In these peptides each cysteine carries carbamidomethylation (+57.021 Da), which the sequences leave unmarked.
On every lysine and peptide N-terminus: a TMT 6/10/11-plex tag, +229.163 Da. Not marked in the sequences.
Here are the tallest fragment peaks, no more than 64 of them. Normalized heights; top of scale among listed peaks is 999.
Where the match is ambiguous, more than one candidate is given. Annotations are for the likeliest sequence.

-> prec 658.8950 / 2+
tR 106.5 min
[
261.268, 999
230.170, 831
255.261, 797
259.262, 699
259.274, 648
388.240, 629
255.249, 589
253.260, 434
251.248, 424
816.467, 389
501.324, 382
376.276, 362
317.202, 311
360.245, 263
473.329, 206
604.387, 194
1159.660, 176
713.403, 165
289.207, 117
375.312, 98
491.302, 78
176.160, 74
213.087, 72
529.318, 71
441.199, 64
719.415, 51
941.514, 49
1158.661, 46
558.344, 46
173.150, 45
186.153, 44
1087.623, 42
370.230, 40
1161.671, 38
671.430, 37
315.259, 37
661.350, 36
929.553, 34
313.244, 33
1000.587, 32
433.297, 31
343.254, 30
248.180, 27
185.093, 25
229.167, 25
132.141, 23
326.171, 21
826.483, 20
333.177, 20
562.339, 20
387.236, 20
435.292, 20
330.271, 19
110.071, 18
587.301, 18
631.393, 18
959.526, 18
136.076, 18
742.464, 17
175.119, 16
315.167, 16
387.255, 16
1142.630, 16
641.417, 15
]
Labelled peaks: 376.276 (y1 +K) | 491.302 (y2 +D) | 604.387 (y3 +L) | 719.415 (y4 +D) | 816.467 (y5 +P) | 929.553 (y6 +L) | 1000.587 (y7 +A) | 317.202 (b1 +S) | 388.240 (b2 +A) | 501.324 (b3 +L) | 713.403 (b5 +PD) | 826.483 (b6 +L) | 941.514 (b7 +D) | 370.230 (b2-H2O) | 289.207 (a1) | 360.245 (a2) | 473.329 (a3) | 326.171 (int. LPD) | 441.199 (int. PDLD) | 230.170 (intact tag)
Sequences that fit:
#1 SALPDLDK: near certain, 99%
Formula: C53[13C]8H103N11[15N]2O18; Bond coverage: 7 of 7; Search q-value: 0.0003; Residues whose order the peaks leave open: none

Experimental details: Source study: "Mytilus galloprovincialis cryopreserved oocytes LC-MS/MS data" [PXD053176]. The sample was sourced from Mytilus galloprovincialis. Recorded for this sample: material: oocytes; multiplexed conditions: seawater control, DMSO 1.5 M, ethylene glycol 1.5 M, each cryoprotectant with flash freezing or monitored slow freezing; fraction: 4. Proteins were cut into peptides with trypsin. The spectra were recorded on LTQ Orbitrap Elite.